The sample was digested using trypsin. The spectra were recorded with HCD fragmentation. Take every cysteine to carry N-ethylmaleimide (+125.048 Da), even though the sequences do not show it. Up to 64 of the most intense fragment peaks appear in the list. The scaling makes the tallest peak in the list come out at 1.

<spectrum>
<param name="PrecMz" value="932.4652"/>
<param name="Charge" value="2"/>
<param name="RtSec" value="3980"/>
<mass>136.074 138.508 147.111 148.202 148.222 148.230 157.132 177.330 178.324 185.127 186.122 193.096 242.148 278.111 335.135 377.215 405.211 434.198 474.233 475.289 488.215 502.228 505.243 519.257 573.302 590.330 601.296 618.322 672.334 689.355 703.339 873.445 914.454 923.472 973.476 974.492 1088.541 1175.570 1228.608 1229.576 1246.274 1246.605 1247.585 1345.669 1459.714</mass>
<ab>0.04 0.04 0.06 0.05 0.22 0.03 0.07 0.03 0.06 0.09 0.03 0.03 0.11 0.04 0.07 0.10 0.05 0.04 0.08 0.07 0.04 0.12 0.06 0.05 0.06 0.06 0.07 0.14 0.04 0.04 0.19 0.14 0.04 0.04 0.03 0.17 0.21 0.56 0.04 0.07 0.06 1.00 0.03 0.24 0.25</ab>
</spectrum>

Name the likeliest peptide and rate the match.
ALGYNVASNTGICSQLK
Est. probability: 99%

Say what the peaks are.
{"immonium Y": 136.074, "y1": 147.111, "a2": 157.132, "b2": 185.127, "b3": 242.148, "int YN": 278.111, "int GYN": 335.135, "a4": 377.215, "b4": 405.211, "int GYNV": 434.198, "y4": 475.289, "b5-NH3": 502.228, "b5": 519.257, "a6": 590.330, "b6-NH3": 601.296, "b6": 618.322, "b7-NH3": 672.334, "b7": 689.355, "y5": 703.339, "y7": 873.445, "b10-H2O": 973.476, "y8": 974.492, "y9": 1088.541, "y10": 1175.570, "y11-NH3": 1229.576, "y11": 1246.605, "y12": 1345.669, "y13": 1459.714}